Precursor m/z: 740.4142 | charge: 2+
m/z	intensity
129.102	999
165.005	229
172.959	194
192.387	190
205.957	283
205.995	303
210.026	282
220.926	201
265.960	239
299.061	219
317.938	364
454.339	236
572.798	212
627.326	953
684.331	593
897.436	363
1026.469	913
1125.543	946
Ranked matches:
- LLKVENVYTSTGR: 90%
Modifications: none; Formula: C65H110N18O21; Calculated mass: 1478.8093 Da; Precursor error: +3.1 ppm; Bonds covered: 5 of 12; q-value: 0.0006; Residues the ladder does not order: N6-V7, Y8-R13
Explained peaks: 454.339 [b_4], 627.326 [y_11^2+], 684.331 [y_6], 897.436 [y_8], 1026.469 [y_9], 1125.543 [y_10]

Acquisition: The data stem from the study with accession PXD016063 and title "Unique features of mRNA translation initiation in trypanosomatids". The study's record names Leishmania tarentolae and Trypanosoma cruzi strain CL Brener. The study determines the cryo-EM structure of the 43S pre-initiation complex from Trypanosoma cruzi and compares features with mammals. Mass spectrometry identified the protein composition of purified initiation complexes, including a kinetoplastid-specific DDX60-like helicase. Enzyme used for proteolysis: trypsin. Recorded on Q Exactive.